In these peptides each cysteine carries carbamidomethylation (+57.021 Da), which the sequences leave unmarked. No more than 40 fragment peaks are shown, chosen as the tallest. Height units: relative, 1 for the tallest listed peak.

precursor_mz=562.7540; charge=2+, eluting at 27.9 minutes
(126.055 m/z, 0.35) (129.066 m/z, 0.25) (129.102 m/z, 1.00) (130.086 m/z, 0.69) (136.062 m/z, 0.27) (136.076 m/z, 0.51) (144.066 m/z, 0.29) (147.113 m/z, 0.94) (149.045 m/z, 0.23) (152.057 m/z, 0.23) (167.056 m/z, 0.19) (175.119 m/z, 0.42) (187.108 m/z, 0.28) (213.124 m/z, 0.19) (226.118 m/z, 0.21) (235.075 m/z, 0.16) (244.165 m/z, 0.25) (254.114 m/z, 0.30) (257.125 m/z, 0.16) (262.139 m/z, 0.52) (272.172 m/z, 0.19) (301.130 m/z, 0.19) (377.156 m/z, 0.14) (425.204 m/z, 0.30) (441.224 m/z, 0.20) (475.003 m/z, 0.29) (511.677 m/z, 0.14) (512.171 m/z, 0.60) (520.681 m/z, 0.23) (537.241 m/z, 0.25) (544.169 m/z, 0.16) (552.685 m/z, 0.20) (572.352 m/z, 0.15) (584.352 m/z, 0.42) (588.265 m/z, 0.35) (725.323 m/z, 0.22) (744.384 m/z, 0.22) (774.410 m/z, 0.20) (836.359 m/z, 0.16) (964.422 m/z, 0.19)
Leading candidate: [Acetyl]-TQQHYYDK, 90%
Precursor mass error: +0.0 ppm | Cleavages seen: 6 of 7 | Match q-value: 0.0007 | Taxon: Homo sapiens | Neutral mass: 1123.493 Da | Stretches of unproven order: none
Fragment ions: 147.11 y1 | 262.14 y2 | 425.20 y3 | 588.27 y4 | 725.32 y5 | 144.07 b1 | 537.24 b4 | 129.10 y1-H2O | 130.09 y1-NH3 | 836.36 y6-NH3 | 964.42 y7-NH3 | 254.11 b2-H2O | 136.08 imm. Y

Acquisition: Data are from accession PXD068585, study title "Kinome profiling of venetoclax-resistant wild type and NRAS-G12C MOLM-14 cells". The origin of the sample is Homo sapiens. Peptides were produced with trypsin as the protease. Setup: Q Exactive HF, HCD.